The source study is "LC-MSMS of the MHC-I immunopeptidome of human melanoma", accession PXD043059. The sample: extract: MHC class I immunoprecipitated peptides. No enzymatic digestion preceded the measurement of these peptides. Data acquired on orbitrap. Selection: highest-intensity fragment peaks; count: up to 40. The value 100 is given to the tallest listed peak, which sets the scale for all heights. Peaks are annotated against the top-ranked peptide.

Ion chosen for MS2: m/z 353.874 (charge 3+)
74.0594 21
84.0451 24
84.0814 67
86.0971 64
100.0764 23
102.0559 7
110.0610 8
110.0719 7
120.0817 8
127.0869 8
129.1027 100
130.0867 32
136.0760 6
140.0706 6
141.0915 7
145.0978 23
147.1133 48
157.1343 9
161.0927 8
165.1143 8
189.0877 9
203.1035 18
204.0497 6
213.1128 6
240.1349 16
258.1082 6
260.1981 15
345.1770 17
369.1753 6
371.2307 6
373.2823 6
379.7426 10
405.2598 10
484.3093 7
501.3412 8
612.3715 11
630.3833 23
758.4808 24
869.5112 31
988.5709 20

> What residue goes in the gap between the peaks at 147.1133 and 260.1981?
The residue mass of leucine or isoleucine (L/I) is 113.0841, which matches the gap of 113.0848.

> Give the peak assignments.
y1^2 = 74.06, immonium E-H2O = 84.05, immonium K-NH3 = 84.08, immonium L/I = 86.10, immonium E = 102.06, y1-H2O = 129.10, y1-NH3 = 130.09, a2 = 145.10, y1 = 147.11, int EQ = 258.11, y2 = 260.20, y6-NH3^2 = 371.23, y3 = 373.28, y6^2 = 379.74, y4 = 501.34, y5-H2O = 612.37, y5 = 630.38, y6 = 758.48, y7-H2O = 869.51, y8 = 988.57

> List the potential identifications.
- ATEKEQLIK | 99%

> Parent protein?
Dimethylaniline monooxygenase [N-oxide-forming] 4 (FMO4, P31512), residues 408 to 416.

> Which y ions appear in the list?
y1, y2, y3, y4, y5, y6 and y8.